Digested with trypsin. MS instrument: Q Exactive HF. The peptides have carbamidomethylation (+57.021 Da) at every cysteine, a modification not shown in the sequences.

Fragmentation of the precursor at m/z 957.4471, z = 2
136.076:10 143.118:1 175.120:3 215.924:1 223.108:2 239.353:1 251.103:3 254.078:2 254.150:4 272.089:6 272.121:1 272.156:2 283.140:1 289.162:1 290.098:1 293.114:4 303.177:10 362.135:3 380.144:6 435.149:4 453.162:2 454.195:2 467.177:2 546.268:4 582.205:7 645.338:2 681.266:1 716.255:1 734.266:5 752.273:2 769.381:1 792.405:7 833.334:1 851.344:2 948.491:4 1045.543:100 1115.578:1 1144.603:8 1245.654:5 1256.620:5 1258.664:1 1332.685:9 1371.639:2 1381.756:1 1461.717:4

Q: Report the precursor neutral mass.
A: Multiplying (m/z − 1.00728) by 2 gives a neutral mass of 1912.880 Da.

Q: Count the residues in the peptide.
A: The peptide has 19 residues.

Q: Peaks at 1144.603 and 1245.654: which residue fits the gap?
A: The gap equals 101.051 and corresponds to threonine (T), which has a residue mass of 101.048.

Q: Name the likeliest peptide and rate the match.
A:
- DSSYESTVPGVFVAGDAGR	very strong

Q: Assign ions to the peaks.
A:
- 136.076: Imm-Y
- 175.120: y1
- 223.108: SY-CO internal
- 251.103: SY internal
- 254.150: VPG internal
- 272.089: b3-H2O
- 290.098: b3
- 293.114: YE internal
- 303.177: y3
- 362.135: SYE-H2O internal
- 380.144: SYE internal
- 435.149: b4-H2O
- 453.162: b4
- 467.177: SSYE internal
- 546.268: y6
- 582.205: b5
- 645.338: y7
- 752.273: b7-H2O
- 792.405: y8
- 851.344: b8-H2O
- 948.491: y10
- 1045.543: y11
- 1144.603: y12
- 1245.654: y13
- 1332.685: y14
- 1461.717: y15